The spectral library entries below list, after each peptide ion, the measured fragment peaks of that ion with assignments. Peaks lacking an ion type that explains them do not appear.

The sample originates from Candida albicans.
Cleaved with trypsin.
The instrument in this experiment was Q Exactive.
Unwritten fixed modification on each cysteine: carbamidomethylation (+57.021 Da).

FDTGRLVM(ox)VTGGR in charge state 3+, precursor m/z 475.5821
112.087 17 <immonium R-NH3>, 120.081 789 <immonium F>, 175.119 37 <y1>, 235.108 116 <a2>, 263.103 74 <b2>, 289.161 61 <y3>, 315.177 50 <int. TGR>, 373.183 27 <y4-NH3>,
390.210 117 <y4>, 489.279 98 <y5>, 572.313 51 <y6-CH4SO>, 636.311 17 <y6>, 761.429 34 <a7>, 789.414 27 <b7>, 1061.590 59 <y10>, 1098.637 999 <y11-CH4SO>,
1162.638 396 <y11>, 1213.665 597 <y12-CH4SO>, 1259.649 132 <y12-H2O>, 1277.660 278 <y12>
Posterior probability: 0.99